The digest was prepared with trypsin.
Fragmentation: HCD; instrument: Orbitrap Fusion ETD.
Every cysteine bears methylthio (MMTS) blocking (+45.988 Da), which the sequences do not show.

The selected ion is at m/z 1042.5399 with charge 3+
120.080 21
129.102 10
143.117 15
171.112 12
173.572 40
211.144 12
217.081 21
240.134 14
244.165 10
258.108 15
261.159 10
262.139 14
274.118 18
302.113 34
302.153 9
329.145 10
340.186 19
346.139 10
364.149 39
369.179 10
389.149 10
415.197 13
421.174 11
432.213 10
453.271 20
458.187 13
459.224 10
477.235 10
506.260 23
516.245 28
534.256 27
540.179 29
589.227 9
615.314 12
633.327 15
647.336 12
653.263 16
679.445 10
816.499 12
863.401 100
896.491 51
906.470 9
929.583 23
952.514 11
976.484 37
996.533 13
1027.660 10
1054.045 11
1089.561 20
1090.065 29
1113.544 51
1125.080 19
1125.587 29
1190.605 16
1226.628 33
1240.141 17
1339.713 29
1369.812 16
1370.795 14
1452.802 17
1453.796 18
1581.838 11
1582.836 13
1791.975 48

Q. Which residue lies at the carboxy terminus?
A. That is lysine (K).

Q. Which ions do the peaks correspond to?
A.
  262.139 y2
  540.179 y4
  653.263 y5
  863.401 y7
  976.484 y8
  1113.544 y9
  1226.628 y10
  1339.713 y11
  1452.802 y12
  1581.838 y13
  1791.975 y15
  896.491 y15(2+)
  996.533 y17(2+)
  1054.045 y18(2+)
  1089.561 y19(2+)
  1125.080 y20(2+)
  1190.605 y21(2+)
  1240.141 y22(2+)
  171.112 b2
  534.256 b5
  647.336 b6
  129.102 y1-18
  240.134 b3-18
  369.179 b4-18
  516.245 b5-18
  143.117 a2
  506.260 a5
  211.144 internal PL
  217.081 internal SE
  258.108 internal AAD
  261.159 internal FI
  302.153 internal VMA
  329.145 internal AADA
  340.186 internal EPL
  346.139 internal SEF-18
  364.149 internal SEF
  389.149 internal MAAD
  453.271 internal PLEI
  477.235 internal ISEF
  120.080 immonium F
  1090.065 y19(2+) isotope
  1125.587 y20(2+) isotope
  1453.796 y12 isotope
  1582.836 y13 isotope

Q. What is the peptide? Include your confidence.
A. GISEFIVMAADAEPLEIILHLPLLCEDK
Reliability: very strong
Runners-up: none

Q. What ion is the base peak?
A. The signal at m/z 863.401 is annotated y7: the last 7 residues (PLLCEDK), charge 1+.

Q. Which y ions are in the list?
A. y2, y4, y5, y7, y8, y9, y10, y11, y12, y13, y15, y17, y18, y19, y20, y21 and y22.

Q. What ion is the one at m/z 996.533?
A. m/z 996.533 is due to y17(2+), that is, the last 17 residues (AEPLEIILHLPLLCEDK), charge 2+.